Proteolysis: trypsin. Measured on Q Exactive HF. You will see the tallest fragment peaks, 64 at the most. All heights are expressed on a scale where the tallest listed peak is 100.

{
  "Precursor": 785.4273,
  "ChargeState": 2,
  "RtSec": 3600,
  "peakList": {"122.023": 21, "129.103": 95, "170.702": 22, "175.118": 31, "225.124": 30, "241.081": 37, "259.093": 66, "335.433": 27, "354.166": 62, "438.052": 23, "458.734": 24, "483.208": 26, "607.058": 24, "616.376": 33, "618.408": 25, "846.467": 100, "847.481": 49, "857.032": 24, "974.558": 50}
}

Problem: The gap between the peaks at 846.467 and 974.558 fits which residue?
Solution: Difference 128.091, in line with lysine (K) (residue mass 128.095).

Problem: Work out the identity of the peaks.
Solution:
m/z 175.12: y1 +R
m/z 616.38: y5
m/z 846.47: y7 +TE
m/z 974.56: y8 +K
m/z 225.12: b2 +(pyro)-QL
m/z 354.17: b3 +E
m/z 483.21: b4 +E
m/z 241.08: internal-EE-H2O
m/z 259.09: internal-EE

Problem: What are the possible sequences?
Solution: (pyro)-QLEELKTELSQLR
Estimated probability: 99%

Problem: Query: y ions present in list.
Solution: y1, y5, y7 and y8.

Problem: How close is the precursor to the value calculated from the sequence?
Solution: Theoretical m/z 785.4278; mass error -0.6 ppm.

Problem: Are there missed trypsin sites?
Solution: Count: 1. Location: after K6.

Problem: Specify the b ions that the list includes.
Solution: b2, b3 and b4.